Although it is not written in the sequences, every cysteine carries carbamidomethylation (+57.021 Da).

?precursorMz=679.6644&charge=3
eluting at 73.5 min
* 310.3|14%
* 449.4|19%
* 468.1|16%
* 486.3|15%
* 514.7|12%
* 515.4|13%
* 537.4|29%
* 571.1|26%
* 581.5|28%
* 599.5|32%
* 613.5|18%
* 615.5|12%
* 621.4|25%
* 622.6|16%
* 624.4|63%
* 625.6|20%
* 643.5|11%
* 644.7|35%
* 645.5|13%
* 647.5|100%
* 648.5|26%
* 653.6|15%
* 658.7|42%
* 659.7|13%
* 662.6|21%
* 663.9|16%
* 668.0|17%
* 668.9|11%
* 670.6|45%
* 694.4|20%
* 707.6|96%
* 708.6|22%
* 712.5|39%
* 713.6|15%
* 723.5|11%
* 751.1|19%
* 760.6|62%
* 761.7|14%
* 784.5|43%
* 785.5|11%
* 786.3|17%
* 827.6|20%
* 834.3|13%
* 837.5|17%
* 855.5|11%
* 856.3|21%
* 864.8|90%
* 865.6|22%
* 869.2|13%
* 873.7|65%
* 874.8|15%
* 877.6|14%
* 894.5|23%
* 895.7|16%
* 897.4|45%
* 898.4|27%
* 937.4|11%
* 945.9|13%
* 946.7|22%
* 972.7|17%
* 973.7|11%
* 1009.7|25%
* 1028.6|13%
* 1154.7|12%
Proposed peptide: VM[Oxidation]GFGLYLMDGNVSNIYK
Estimated confidence: high
PTMs: oxidation on M2 | Elemental formula: C92H141N21O27S2 | Error: -1.6 ppm | Matched intensity: 38% | Bonds covered: 11 of 17 | Source protein: Cytoplasmic FMR1-interacting protein 2 (Cyfip2, Q5SQX6)
Fragment annotation: y2 at 310.3, y4 at 537.4, y5 at 624.4, y6 at 723.5, y7 at 837.5, y8 at 894.5, y9 at 1009.7, y10²⁺ at 571.1, b6 at 621.4, b7 at 784.5, b8 at 897.4, b9 at 1028.6, b13²⁺ at 707.6, b14²⁺ at 751.1, b16²⁺ at 864.8, b17²⁺ at 945.9, b16-H2O²⁺ at 855.5, b7 isotope at 785.5, y8 isotope at 895.7, b8 isotope at 898.4

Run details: The sample was obtained from Mus musculus. Sample details: run type: fraction series; material: brain; extract: whole proteome, in-gel tryptic digest; fraction: 4. The peptides come from proteins digested with trypsin. The fragmentation method was CID, and the measurements were made on LTQ Orbitrap. Low-resolution MS/MS; allow 0.5 m/z on fragment masses.